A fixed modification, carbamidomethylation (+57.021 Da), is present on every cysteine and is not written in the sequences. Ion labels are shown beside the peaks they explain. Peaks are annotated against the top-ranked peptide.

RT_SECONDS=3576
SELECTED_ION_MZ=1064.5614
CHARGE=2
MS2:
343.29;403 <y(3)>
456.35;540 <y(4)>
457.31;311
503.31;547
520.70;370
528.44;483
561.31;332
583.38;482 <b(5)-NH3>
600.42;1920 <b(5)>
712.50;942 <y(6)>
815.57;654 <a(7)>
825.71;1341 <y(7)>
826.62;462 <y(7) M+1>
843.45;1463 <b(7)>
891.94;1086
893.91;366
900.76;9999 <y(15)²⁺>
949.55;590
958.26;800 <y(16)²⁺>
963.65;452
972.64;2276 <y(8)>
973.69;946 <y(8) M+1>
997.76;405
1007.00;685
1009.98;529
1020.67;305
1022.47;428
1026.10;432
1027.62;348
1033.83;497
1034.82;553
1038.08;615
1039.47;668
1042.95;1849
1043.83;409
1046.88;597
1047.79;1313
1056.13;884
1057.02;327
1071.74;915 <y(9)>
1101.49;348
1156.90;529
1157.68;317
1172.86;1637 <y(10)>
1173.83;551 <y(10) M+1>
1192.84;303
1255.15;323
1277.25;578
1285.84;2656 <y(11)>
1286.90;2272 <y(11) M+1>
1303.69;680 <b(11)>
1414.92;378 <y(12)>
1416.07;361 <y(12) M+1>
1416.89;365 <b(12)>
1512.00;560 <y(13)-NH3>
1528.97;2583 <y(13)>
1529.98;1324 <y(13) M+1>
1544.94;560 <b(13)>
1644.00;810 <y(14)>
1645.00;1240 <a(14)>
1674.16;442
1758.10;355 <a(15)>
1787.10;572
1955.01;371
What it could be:
1. VNDRDNELTVFLQQLPAR (confidence 99%)
Modifications: none | Molecular formula: C92H150N28O30 | Matched intensity: 67% | Bonds covered: 14 of 17 | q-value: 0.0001 | From protein: Uncharacterized protein (Tb05.45E22.694, Q57Z12) | Taxon: Trypanosoma brucei | Neutral mass: 2127.108 Da | Order not shown by the fragments: V1-N2, P16-R18

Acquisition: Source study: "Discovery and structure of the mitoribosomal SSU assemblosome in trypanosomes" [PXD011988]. Species of origin: Trypanosoma brucei brucei TREU927. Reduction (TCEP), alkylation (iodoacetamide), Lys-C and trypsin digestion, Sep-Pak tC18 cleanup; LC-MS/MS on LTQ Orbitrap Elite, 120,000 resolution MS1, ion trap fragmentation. Experimental condition: strain: TREU927; material: affinity-purified mitoribosomal small subunit assembly intermediate. The protease here was trypsin. Acquisition instrument: LTQ Orbitrap Elite. Fragment m/z values are accurate only to about 0.5.